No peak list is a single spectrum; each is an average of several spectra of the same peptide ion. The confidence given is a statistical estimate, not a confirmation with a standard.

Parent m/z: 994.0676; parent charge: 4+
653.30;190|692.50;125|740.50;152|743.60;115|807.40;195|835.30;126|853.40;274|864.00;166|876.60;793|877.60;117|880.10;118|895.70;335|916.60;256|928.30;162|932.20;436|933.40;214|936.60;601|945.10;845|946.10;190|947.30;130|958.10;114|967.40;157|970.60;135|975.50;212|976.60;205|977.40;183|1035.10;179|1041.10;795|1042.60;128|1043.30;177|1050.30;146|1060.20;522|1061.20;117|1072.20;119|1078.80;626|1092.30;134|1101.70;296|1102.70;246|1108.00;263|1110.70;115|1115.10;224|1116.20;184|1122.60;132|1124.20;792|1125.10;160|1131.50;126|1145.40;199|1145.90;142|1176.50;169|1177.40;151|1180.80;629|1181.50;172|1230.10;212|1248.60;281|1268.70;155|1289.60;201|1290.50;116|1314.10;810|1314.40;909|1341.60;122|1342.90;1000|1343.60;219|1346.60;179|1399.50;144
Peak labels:
* 1268.70 = y11
* 945.10 = y17^2
* 1060.20 = y19^2 +ET
* 1124.20 = y20^2 +Q
* 1180.80 = y21^2 +L
* 1230.10 = y22^2 +V
* 1314.40 = y24^2 +PA
* 876.60 = y24^3
* 1342.90 = y25^2 +G
* 895.70 = y25^3
* 1399.50 = y26^2 +L
* 1041.10 = y29^3 +PLL
* 1078.80 = y30^3 +L
* 653.30 = b6
* 740.50 = b7 +S
* 853.40 = b8 +L
* 928.30 = b18^2
* 1043.30 = b20^2 +ET
* 1115.10 = b22^2 or y20-H2O^2
Peptide: MVPVLLSLPLLLGPAVLQETGSYSLIFLYTGLSRPSK, high
Modifications: none
Chemical formula: C187H306N42O50S
Intensity explained: 50%
Backbone bonds with an ion: 12 of 36
Source protein: Zinc-alpha-2-glycoprotein (Azgp1, Q63678)
Species: Rattus norvegicus

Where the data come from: Derived from Rattus norvegicus. The technique used to fragment the peptides was CID. Expect fragment mass errors of up to 0.5 m/z.